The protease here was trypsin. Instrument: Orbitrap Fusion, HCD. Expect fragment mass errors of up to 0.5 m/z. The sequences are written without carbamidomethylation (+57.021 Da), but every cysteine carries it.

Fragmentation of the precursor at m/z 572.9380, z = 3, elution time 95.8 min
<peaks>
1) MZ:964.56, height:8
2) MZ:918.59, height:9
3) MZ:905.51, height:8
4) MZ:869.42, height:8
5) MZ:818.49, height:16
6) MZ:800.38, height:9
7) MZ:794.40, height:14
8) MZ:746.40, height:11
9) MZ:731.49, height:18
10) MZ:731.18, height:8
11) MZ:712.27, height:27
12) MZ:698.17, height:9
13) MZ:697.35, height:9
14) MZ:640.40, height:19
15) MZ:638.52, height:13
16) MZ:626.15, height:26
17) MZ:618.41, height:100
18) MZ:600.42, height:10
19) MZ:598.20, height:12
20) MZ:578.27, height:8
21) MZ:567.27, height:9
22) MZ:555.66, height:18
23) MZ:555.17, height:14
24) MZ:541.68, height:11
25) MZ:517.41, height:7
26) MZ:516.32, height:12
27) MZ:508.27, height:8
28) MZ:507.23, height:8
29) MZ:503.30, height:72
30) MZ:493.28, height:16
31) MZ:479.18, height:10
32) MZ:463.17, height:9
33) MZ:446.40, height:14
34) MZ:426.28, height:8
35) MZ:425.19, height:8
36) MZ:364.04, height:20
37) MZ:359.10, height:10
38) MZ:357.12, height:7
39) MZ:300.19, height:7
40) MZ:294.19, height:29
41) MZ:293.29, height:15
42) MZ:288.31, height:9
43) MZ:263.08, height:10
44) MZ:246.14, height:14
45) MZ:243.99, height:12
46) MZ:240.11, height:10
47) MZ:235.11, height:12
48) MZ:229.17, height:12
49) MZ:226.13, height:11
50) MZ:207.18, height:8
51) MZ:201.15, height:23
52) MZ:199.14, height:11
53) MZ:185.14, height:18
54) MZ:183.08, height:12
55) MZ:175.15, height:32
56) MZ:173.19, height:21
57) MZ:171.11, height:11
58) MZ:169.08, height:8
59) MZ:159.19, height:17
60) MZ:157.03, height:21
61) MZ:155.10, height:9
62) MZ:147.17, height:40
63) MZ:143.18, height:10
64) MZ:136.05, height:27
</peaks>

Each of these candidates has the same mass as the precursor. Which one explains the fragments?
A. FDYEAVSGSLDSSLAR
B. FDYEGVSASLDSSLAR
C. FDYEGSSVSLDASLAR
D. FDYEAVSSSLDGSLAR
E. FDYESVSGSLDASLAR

D: FDYEAVSSSLDGSLAR. Matched b and y ion counts: 11 for A, 10 for B, 8 for C, 13 for D and 8 for E.

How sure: 99%
Identified fragments:
ion	m/z
y6	618.41
y5	503.30
y1	175.15
Y immonium	136.05
b5	626.15
y7	731.49
y8	818.49
y2	246.14
b4	555.17
b7-H2O	794.40
y4	446.40
y2-NH3	229.17
a2	235.11
b2	263.08
y3	359.10
parent-H2O³⁺	567.27
b3	426.28
y9	905.51